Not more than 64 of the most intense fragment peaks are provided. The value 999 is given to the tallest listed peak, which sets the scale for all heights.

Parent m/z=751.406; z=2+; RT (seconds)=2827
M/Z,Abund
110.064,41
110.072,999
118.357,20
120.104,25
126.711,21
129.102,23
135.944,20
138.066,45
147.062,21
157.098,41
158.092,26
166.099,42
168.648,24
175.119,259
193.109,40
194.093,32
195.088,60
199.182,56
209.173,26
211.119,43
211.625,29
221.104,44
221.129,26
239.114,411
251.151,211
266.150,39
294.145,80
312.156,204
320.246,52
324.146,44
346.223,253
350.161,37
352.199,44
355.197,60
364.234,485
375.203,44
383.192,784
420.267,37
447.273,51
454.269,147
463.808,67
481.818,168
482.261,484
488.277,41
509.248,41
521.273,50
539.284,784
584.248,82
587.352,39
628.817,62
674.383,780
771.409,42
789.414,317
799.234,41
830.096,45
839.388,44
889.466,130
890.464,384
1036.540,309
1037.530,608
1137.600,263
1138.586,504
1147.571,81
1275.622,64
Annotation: 175.119 y1+ +R | 375.203 y3+ +AE | 488.277 y4+ +I | 587.352 y5+ +V | 674.383 y6+ +S | 789.414 y7+ +N[+0.9840] | 890.464 y8+ +T | 1037.530 y9+ +F | 1138.586 y10+ +T | 1275.622 y11+ +H | 364.234 b3+ +ILH | 158.092 y1-NH3+ | 771.409 y7-H2O+ | 346.223 b3-H2O+ | 447.273 b4-H2O+ | 199.182 a2+ | 211.119 HT-CO internal | 221.104 HT-H2O internal | 239.114 HT internal | 251.151 LH internal | 352.199 LHT internal | 110.072 Imm-H
Top hit: ILHTFTN[+0.9840]SVIAER [near certain, 99%]
PTMs: deamidation on N7 | Chemical formula: C67H108N18O21 | Monoisotopic mass: 1500.7936 Da | Intensity explained: 55% | Bond coverage: 10 of 12 | Taxon: Homo sapiens | Observed mass: 1500.797 Da | Order not fixed by the main ion series: A11-E12

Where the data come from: Species: Homo sapiens. Method used for fragmentation: HCD.